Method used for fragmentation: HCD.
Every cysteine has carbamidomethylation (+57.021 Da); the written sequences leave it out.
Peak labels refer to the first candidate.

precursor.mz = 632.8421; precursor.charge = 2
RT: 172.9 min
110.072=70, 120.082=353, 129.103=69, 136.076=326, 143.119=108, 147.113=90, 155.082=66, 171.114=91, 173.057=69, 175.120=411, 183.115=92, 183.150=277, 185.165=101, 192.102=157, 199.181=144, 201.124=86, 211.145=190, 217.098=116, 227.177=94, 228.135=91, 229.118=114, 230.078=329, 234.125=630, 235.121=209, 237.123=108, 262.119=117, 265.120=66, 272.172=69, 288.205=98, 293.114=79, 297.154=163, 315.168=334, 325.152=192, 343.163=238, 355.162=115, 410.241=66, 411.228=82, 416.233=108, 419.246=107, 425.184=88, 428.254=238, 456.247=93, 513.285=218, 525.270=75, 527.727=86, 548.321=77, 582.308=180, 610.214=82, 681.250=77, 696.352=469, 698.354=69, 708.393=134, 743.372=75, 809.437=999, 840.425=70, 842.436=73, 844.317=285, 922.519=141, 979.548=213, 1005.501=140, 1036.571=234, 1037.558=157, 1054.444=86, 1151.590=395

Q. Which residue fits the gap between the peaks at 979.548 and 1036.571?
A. Gap of 57.023 observed, consistent with residue mass 57.021 for glycine (G).

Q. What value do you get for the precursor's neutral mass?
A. Computed: 1263.670 Da. Method: (m/z − 1.00728) × 2.

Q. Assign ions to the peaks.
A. y1 +R = 175.120 | y2 +I = 288.205 | y3 +M = 419.246 | y4 +Y = 582.308 | y5 +N = 696.352 | y6 +L = 809.437 | y7 +I = 922.519 | y8 +G = 979.548 | y9 +G = 1036.571 | y10 +N(deam) = 1151.590 | b2 +LN(deam) = 229.118 | b4 +GG = 343.163 | b5 +I = 456.247 | b4-H2O = 325.152 | a2 = 201.124 | a4 = 315.168 | a5 = 428.254 | GGI internal = 228.135 | N(deam)GG internal = 230.078 | Y immonium = 136.076

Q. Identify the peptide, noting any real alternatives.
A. LN(deam)GGILNYMIR
Chance of being right: 99%

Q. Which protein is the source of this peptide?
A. Cytoplasmic aconitate hydratase (ACO1, P21399), residues 875 to 885.